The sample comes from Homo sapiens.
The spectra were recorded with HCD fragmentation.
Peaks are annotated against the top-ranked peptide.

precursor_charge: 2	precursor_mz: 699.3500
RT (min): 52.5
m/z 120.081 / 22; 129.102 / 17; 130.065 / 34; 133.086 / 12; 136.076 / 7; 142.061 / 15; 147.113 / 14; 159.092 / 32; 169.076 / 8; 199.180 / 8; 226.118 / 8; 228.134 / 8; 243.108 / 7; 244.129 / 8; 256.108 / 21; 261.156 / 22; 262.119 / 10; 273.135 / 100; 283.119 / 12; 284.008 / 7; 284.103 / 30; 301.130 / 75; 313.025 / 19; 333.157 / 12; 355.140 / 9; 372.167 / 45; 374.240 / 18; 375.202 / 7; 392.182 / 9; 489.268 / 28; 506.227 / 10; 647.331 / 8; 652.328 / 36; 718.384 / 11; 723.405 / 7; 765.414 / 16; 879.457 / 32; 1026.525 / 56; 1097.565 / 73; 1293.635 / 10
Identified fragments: 273.135 -> a(2); 301.130 -> b(2); 1097.565 -> y(9); 1026.525 -> y(8); 372.167 -> b(3); 652.328 -> y(5); 879.457 -> y(7); 159.092 -> imm(W); 284.103 -> b(2)-NH3; 489.268 -> y(4); 120.081 -> imm(F); 261.156 -> y(2); 374.240 -> y(3); 129.102 -> y(1)-H2O; 765.414 -> y(6); 147.113 -> y(1); 283.119 -> b(2)-H2O; 333.157 -> internal AFN; 506.227 -> internal NLYD; 262.119 -> internal FN; 355.140 -> b(3)-NH3; 392.182 -> internal LYD; 228.134 -> internal NL; 244.129 -> y(2)-NH3; 136.076 -> imm(Y); 375.202 -> internal FNL
What it could be:
#1 NWAFNLYDINK (uncertain, 50%)
#2 NWAFNLYDLNK (uncertain, 50%)
Neutral mass: 1396.685 Da